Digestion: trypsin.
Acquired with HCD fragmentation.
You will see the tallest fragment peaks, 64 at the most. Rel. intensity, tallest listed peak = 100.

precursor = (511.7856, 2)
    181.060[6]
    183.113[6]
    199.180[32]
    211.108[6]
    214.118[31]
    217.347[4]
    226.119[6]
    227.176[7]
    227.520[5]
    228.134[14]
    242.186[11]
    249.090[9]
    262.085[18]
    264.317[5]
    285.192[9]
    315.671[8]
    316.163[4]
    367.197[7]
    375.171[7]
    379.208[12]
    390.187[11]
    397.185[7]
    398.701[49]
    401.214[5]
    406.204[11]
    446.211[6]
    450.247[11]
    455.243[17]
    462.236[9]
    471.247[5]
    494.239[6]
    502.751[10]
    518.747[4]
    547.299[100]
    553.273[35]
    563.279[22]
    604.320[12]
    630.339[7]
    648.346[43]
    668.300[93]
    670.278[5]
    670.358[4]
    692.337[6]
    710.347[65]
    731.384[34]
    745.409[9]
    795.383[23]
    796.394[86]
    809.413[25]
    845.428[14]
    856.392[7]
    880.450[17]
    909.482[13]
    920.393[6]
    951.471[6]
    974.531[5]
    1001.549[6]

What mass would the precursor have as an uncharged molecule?
Take the m/z, subtract 1.00728, multiply what remains by 2, and you get 1021.557 Da.

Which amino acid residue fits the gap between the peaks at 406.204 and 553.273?
Observed 147.069, residue mass 147.068, matched to phenylalanine (F).

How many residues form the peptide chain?
9 residues.

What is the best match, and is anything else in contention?
ILKDFSGSR, probability 99%

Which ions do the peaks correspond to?
| m/z | ion |
|---|---|
| 199.180 | a2 |
| 227.176 | b2 |
| 390.187 | y7-NH3++ |
| 398.701 | y7++ |
| 406.204 | y4 |
| 455.243 | y8++ |
| 553.273 | y5 |
| 668.300 | y6 |
| 796.394 | y7 |
| 909.482 | y8 |
Likely co-fragmented peptide: INM[Oxidation]TPAGFR, 2+, precursor 511.76. Ions: b2 228.134, b3 375.171, y3 379.208, y4 450.247, y5 547.299, y6 648.346, y7 795.383